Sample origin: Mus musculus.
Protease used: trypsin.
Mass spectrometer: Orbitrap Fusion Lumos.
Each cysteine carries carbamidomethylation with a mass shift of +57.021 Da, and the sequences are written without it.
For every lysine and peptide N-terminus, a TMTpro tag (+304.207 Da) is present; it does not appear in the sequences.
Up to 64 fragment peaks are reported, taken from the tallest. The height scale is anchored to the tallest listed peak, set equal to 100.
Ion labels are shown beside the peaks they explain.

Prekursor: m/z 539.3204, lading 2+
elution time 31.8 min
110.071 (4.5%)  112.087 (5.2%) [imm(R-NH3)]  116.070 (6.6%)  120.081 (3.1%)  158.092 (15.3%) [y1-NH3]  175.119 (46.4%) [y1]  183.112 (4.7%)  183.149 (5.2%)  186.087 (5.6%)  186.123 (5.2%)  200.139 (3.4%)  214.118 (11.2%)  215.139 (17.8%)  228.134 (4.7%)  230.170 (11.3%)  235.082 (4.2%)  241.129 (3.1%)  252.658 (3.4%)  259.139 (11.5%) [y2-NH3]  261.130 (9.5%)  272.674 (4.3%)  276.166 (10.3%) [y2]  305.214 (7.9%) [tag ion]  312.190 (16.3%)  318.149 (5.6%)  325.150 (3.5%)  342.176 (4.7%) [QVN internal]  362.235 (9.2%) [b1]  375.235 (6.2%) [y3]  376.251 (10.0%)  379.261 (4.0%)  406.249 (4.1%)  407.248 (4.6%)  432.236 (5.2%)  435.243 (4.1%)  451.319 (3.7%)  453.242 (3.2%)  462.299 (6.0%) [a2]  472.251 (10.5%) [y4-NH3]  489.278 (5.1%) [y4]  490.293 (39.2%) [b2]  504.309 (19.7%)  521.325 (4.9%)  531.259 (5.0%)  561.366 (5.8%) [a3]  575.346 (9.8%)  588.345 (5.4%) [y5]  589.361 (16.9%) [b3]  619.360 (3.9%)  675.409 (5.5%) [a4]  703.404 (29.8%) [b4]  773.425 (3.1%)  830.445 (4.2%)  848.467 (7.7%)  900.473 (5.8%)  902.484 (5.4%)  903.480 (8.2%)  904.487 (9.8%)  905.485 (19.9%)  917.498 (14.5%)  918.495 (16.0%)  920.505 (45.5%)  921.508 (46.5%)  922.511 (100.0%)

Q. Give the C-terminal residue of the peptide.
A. Arginine (R).

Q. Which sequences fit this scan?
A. GQVNVTR
ID confidence: 99%

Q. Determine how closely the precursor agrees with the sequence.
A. theoretical_mz=539.3204; error=0.0 ppm.

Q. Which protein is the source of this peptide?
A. cGMP-dependent protein kinase 1 (Prkg1, P0C605), residues 264 to 270.

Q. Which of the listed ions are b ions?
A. b1, b2, b3 and b4.